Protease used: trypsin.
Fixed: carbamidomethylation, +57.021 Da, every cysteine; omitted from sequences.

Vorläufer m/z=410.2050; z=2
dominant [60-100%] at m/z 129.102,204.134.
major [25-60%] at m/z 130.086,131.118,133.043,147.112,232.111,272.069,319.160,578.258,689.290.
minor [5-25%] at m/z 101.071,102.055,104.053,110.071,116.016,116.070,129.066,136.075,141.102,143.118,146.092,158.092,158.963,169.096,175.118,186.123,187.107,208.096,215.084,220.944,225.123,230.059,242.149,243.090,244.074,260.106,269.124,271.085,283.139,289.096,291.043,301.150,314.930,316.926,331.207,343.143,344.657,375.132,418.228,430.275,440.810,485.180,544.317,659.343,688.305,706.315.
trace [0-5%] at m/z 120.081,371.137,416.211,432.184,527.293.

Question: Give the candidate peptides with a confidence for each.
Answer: IQCVDGK (prob. 99%)

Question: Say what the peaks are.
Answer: 204.134 -> y2, 129.102 -> y1-H2O, 319.160 -> y3, 578.258 -> y5, 133.043 -> immonium C(cam), 147.112 -> y1, 689.290 -> y6-NH3, 130.086 -> y1-NH3, 242.149 -> b2, 418.228 -> y4, 186.123 -> y2-H2O, 225.123 -> b2-NH3, 375.132 -> internal CVD, 688.305 -> y6-H2O, 301.150 -> y3-H2O, 101.071 -> immonium Q, 187.107 -> y2-NH3, 706.315 -> y6, 344.657 -> y6-H2O++

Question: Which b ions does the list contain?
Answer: b2.